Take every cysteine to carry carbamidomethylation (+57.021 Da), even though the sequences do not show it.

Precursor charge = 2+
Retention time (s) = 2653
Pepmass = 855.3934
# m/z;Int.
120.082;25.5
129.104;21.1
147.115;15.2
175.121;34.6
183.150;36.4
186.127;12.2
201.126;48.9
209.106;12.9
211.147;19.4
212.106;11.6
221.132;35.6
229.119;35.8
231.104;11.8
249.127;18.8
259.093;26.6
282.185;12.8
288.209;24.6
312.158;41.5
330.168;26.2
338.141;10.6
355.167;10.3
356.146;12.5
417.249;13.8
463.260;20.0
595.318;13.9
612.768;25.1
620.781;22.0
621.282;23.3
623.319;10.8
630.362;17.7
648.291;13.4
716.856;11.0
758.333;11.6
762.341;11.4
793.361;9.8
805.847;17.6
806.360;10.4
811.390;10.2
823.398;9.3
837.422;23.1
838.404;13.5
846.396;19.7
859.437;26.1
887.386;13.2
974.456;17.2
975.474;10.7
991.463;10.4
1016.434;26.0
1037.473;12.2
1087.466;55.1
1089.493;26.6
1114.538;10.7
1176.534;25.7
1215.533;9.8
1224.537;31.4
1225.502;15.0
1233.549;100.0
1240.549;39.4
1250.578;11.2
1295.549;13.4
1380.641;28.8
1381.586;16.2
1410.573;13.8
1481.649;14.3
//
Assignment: VSIDAHAEECFFER
Chance of being right: 99%
Close rivals: -
Mods: only the fixed ones; Theoretical neutral mass: 1708.7515 Da; Mass error: +12.1 ppm; Intensity explained: 27%; Taxon: Homo sapiens; Residues whose order the peaks leave open: C10-E13
Peak identities: 120.08 [immonium F] | 175.12 [y1] | 282.19 [b3-H2O] | 612.77 [y9²⁺] | 621.28 [b11-H2O²⁺] | 623.32 [b6] | 648.29 [y10²⁺] | 758.33 [y5] | 762.34 [y12²⁺] | 805.85 [y13²⁺] | 823.40 [b8] | 846.40 [prec-H2O²⁺] | 887.39 [y6] | 1016.43 [y7] | 1087.47 [y8] | 1224.54 [y9] | 1295.55 [y10] | 1410.57 [y11]

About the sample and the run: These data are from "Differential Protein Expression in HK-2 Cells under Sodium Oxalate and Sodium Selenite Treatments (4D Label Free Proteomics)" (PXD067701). The sample analysed here came from Homo sapiens. Sample details: strain: HK-2; material: cells. Digestion protease: trypsin. Fragmentation: HCD; instrument: Q Exactive.